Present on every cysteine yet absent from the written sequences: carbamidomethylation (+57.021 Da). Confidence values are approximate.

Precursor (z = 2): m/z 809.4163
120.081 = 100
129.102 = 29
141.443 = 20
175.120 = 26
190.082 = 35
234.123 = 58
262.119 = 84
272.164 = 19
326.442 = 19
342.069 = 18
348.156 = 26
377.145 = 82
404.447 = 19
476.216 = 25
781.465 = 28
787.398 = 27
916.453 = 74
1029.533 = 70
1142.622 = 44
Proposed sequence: NFDVLIEEQGLANR
P(correct): 99%
Modifications: none
Theoretical neutral mass: 1616.8158 Da
Intensity explained: 73%
Cleavages seen: 7 of 13
Order not shown by the fragments: N1-F2, E8-N13
What each peak is: 120.081: imm. F; 262.119: b2; 377.145: b3; 916.453: y8; 1029.533: y9; 234.123: a2; 1142.622: y10; 787.398: y7; 175.120: y1; 476.216: b4

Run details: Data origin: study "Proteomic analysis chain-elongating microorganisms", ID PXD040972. The proteins underwent trypsin digestion. Which instrument and fragmentation? Q Exactive and HCD.